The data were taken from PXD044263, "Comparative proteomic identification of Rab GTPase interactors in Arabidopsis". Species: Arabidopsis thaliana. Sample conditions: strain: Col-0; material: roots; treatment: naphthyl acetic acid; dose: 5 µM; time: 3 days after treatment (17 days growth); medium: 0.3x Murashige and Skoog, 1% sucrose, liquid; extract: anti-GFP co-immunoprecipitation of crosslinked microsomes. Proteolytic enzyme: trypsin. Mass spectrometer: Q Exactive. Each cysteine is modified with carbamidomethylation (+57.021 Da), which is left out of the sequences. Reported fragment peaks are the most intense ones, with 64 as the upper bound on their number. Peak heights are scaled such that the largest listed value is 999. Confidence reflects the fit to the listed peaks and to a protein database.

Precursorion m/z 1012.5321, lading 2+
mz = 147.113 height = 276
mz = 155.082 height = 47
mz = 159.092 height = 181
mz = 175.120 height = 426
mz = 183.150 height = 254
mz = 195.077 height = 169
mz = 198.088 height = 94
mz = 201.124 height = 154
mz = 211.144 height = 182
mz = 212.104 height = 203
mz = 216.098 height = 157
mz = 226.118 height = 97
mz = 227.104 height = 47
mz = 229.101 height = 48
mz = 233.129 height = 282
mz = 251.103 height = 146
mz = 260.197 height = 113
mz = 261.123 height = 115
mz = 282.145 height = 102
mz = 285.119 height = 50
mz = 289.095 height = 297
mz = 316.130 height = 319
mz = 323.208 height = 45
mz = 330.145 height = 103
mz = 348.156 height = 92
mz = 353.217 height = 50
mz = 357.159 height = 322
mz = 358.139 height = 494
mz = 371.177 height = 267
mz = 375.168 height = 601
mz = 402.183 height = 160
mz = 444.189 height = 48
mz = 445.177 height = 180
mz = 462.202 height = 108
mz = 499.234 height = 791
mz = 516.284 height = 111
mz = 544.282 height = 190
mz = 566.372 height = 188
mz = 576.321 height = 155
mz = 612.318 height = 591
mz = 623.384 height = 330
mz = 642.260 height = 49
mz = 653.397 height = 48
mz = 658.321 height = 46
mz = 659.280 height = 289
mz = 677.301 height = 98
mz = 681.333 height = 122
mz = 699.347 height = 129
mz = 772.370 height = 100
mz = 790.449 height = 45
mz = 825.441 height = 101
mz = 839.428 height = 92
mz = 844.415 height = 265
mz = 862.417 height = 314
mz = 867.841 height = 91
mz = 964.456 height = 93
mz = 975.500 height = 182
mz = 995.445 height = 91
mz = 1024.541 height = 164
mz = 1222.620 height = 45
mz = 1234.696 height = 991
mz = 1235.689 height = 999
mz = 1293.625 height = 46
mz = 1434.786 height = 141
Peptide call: NPYSQSIPICQISYILK
Reliability: firm, 99%
Modified residues: only the fixed ones
Chemical formula: C92H146N22O27S
Calculated monoisotopic mass: 2023.0448 Da
Precursor error: +2.4 ppm
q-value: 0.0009
Peak annotations:
ion	m/z
y1+	147.11
b2-NH3+	195.08
b2+	212.10
y2+	260.20
PYS-H2O internal	330.15
PYS internal	348.16
b3-H2O+	357.16
b3-NH3+	358.14
PIC internal	371.18
b3+	375.17
ICQ internal	402.18
b4-H2O+	444.19
b4-NH3+	445.18
b4+	462.20
PICQ internal	499.23
PICQI internal	612.32
y5+	623.38
b6-H2O+	659.28
b6+	677.30
PICQIS internal	699.35
b7-H2O+	772.37
y14++	825.44
y8+	1024.54
y10+	1234.70
y10+ M+1	1235.69
y12+	1434.79